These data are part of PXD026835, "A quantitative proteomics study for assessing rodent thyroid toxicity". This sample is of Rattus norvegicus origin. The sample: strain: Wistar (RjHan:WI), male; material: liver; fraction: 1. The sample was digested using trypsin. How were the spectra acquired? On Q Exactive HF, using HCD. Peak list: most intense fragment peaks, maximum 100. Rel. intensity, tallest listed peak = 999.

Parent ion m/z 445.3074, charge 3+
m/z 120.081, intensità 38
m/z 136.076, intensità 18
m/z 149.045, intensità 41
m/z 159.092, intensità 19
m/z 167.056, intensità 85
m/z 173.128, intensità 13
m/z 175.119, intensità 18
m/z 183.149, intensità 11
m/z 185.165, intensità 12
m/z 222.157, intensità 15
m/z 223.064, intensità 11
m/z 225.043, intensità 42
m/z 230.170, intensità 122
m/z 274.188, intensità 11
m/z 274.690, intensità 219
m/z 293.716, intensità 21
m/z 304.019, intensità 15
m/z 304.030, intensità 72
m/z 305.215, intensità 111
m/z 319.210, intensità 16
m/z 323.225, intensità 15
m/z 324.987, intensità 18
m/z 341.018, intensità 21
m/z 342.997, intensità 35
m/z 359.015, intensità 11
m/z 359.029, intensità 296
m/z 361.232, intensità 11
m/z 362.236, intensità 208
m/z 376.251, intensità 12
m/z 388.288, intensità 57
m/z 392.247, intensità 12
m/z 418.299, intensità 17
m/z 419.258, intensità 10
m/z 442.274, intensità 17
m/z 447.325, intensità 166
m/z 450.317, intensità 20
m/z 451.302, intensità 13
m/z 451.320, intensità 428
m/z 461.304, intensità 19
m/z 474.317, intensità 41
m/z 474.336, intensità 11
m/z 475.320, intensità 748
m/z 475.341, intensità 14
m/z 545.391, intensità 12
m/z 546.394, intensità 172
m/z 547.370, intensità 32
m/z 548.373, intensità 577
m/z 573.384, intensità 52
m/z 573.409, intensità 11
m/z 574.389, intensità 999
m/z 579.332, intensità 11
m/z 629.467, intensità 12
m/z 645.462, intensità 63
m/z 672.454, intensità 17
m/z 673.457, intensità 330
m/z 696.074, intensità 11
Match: (+304.21)-GLVVIPK(+304.21)
Reliability: probable
Chemical formula: C51[13C]14H114N10[15N]4O14 | Calculated mass: 1332.8990 Da | Mass error: +1.0 ppm | Bond coverage: 6 of 6 | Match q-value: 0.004 | From protein: Aldo-keto reductase family 1 member D1 (Akr1d1, P31210) | Residues: 267-273 | Protein's organism: Rattus norvegicus | Residues whose order the peaks leave open: none
Assigned peaks: 274.690 y2++, 305.215 whole tag, 362.236 b1, 447.325 a2, 451.320 y1, 475.320 b2, 546.394 a3, 548.373 y2, 574.389 b3, 645.462 a4, 673.457 b4